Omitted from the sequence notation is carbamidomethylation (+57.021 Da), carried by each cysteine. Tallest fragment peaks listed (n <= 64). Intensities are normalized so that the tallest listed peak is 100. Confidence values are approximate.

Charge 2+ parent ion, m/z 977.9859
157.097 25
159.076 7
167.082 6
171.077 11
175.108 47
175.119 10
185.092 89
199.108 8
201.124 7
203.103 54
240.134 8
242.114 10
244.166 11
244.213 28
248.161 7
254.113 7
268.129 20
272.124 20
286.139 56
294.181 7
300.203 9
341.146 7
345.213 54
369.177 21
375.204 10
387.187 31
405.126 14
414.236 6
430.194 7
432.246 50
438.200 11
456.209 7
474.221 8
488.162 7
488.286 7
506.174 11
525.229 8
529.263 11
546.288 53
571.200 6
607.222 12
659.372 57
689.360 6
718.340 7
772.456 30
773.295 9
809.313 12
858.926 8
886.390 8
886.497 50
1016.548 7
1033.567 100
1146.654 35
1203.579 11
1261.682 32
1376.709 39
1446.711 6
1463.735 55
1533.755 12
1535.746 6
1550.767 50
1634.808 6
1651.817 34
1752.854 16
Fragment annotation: 248.161 is y2 +TK, 345.213 is y3 +P, 432.246 is y4 +S, 546.288 is y5 +N, 659.372 is y6 +L, 772.456 is y7 +L, 886.497 is y8 +N, 1033.567 is y9 +F, 1146.654 is y10 +I, 1261.682 is y11 +D, 1376.709 is y12 +D, 1463.735 is y13 +S, 1550.767 is y14 +S, 1651.817 is y15 +T, 1752.854 is y16 +T, 203.103 is b2 +TT, 809.313 is b8, 414.236 is y4-H2O, 529.263 is y5-NH3, 1016.548 is y9-NH3, 1446.711 is y13-NH3, 1533.755 is y14-NH3, 1634.808 is y15-NH3, 185.092 is b2-H2O, 286.139 is b3-H2O, 387.187 is b4-H2O, 474.221 is b5-H2O, 175.108 is a2, 199.108 is internal-PT, 375.204 is internal-IFN, 405.126 is internal-SSDD, 488.286 is internal-IFNL
Rank 1: TTTTSSDDIFNLLNSPTK - firm, 99%
PTMs: none | Elemental formula: C83H135N21O33 | Calculated mass: 1953.9531 Da | Error: +2.1 ppm | Explained intensity: 76% | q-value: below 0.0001 | From protein: J domain-containing protein (EHI_155700, C4LWB9) | Species: Entamoeba histolytica

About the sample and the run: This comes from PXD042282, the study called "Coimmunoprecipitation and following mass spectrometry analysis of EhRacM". The sample was sourced from Entamoeba histolytica HM-1:IMSS. The sample: strain: HM-1:IMSS; material: trophozoites; genotype: HA-EhRacM overexpression; treatment: DSP crosslinking; medium: BIS medium; extract: anti-HA co-immunoprecipitation eluate. The digestion used trypsin. Mass spectrometer used: Orbitrap Fusion Lumos.